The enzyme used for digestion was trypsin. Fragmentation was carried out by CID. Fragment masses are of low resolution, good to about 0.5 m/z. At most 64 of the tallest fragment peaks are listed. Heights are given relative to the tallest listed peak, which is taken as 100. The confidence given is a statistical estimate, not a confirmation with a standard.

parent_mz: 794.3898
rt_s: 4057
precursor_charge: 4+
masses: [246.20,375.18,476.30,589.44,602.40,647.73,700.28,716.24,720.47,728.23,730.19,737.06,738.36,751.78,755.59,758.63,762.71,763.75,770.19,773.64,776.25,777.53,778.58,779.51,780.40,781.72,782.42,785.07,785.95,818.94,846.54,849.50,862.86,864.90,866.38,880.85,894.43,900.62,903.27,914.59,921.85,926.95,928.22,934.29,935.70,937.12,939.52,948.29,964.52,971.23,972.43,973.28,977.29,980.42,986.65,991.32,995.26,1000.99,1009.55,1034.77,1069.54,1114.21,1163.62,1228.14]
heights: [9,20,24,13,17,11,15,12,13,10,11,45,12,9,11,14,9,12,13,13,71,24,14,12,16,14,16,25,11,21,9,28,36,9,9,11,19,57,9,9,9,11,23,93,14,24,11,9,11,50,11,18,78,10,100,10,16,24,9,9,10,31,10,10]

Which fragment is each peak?
y3 at 375.18, y4 at 476.30, y5 at 589.44, y6 at 720.47, y7 at 849.50, y11++ at 602.40, y16++ at 880.85, b15++ at 758.63, b18++ at 937.12, b19++ at 986.65, b22++ at 1114.21, b23++ at 1163.62, b24++ at 1228.14, b25+++ at 862.86, b26+++ at 900.62, b27+++ at 934.29, y2 or b3 at 246.20, b8 or b23+++ at 776.25, y27+++ or b28+++ at 977.29

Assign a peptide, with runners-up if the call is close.
STGTGKPM[Oxidation]EITGTHTEIDVPSAVEMITEAR [0.99]